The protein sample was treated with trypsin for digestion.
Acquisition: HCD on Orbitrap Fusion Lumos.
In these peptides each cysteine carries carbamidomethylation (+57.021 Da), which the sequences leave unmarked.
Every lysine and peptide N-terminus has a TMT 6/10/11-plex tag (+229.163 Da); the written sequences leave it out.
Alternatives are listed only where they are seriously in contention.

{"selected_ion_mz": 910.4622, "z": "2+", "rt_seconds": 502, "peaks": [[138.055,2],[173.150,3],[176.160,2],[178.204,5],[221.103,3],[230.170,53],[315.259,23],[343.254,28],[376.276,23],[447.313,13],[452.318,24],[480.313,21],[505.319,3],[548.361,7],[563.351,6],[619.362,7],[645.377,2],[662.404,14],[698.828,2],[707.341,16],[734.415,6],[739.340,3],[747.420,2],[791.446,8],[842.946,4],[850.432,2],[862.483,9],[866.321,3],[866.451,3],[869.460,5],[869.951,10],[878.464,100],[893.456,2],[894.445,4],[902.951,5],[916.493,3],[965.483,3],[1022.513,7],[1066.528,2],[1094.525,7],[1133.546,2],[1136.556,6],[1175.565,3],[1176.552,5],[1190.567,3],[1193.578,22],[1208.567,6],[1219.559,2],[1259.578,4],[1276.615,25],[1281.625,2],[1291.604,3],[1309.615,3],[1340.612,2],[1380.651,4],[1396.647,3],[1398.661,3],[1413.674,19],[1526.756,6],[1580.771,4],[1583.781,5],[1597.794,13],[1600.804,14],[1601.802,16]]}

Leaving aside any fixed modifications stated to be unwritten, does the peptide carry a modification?
Yes, the peptide is modified: oxidation on M3.

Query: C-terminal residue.
K, that is, lysine.

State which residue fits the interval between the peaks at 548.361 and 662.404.
Observed 114.043, residue mass 114.043, matched to asparagine (N).

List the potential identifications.
IHM(ox)GNCAENTAK, probability 99%

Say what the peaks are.
tag ion 230.17
a1 315.26
b1 343.25
y1 376.28
y2 447.31
a2 452.32
b2 480.31
y3 548.36
b3-CH4SO 563.35
y4-NH3 645.38
y4 662.40
y11-CH4SO++ 707.34
b5-CH4SO 734.42
y11++ 739.34
y5 791.45
y6 862.48
prec-CH4SO++ 878.46
b6-CH4SO 894.45
b7-CH4SO 965.48
y7 1022.51
b8-CH4SO 1094.53
y8 1136.56
y9-H2O 1175.57
y9-NH3 1176.55
y9 1193.58
b9-CH4SO 1208.57
y10-CH4SO 1276.62
b10-CH4SO 1309.62
y10 1340.61
b11-CH4SO 1380.65
y11-CH4SO 1413.67

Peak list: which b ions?
b1 and b2.

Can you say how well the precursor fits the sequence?
The calculated value is m/z 910.4634, and the resulting error is -1.3 ppm.

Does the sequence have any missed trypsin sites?
Zero.

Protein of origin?
Acetyl-CoA acetyltransferase, mitochondrial (Acat1, Q8QZT1), residues 188 to 199.